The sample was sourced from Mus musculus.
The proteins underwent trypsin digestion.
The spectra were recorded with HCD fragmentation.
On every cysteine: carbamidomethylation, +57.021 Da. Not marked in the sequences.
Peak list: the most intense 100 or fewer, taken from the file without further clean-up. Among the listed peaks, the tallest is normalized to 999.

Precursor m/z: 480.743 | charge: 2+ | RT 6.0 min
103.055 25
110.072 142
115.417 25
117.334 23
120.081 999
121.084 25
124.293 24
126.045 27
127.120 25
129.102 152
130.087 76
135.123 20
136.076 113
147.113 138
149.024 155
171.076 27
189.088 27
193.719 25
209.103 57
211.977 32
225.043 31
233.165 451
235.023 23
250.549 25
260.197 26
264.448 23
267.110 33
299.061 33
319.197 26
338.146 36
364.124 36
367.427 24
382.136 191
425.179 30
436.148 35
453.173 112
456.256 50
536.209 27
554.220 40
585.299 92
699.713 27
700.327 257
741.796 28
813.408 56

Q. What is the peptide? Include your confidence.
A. FIDEHATK
Posterior probability: 99%

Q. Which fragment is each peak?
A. {"110.072": "imm H", "120.081": "imm F", "121.084": "imm F isotope", "129.102": "y1-H2O", "130.087": "y1-NH3", "147.113": "y1", "209.103": "internal-HA", "233.165": "a2", "267.110": "internal-EH", "319.197": "y3", "338.146": "internal-EHA", "364.124": "internal-DEH-H2O", "382.136": "internal-DEH", "453.173": "internal-DEHA", "456.256": "y4", "585.299": "y5", "700.327": "y6", "813.408": "y7"}

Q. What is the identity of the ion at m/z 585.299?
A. What appears at m/z 585.299 is y5, namely the last 5 residues (EHATK), charge 1+.